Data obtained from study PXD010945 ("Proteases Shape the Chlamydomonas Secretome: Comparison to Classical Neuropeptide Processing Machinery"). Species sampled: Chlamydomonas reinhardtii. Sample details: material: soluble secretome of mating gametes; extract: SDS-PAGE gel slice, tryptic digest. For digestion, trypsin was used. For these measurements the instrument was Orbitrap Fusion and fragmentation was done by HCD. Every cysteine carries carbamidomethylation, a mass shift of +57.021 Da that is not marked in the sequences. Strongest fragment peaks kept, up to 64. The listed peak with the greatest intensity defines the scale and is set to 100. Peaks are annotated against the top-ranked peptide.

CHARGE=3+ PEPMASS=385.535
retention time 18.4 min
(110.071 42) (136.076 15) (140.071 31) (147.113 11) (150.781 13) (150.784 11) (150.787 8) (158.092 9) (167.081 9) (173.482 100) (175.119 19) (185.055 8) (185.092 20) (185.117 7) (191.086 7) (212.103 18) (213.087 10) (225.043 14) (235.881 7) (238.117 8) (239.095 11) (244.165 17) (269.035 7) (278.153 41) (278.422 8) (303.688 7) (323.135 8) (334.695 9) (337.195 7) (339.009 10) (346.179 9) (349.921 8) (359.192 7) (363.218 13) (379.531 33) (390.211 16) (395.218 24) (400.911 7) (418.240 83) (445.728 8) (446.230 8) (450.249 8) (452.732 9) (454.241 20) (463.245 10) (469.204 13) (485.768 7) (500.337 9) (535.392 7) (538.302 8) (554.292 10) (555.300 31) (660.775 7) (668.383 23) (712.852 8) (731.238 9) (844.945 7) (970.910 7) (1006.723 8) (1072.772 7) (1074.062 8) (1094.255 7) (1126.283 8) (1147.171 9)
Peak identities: imm H at 110.071, y1-NH3+ at 158.092, y1+ at 175.119, b2-H2O+ at 212.103, b2-NH3+ at 213.087, y5++ at 278.153, y6++ at 334.695, precursor-H2O+++ at 379.531, y7-NH3++ at 390.211, y4+ at 418.240, y8-H2O++ at 454.241, y8++ at 463.245, b4-H2O+ at 469.204, y5+ at 555.300, y6+ at 668.383
Best hit: QTEQLHGSVR
P(correct): 0.99
Could also be: nothing close
PTMs: none
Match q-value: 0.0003
Protein: chorismate mutase (CHLRE_03g155200v5, A8J7L1)
Residues: 110-119
Organism: Chlamydomonas reinhardtii
Neutral mass: 1153.583 Da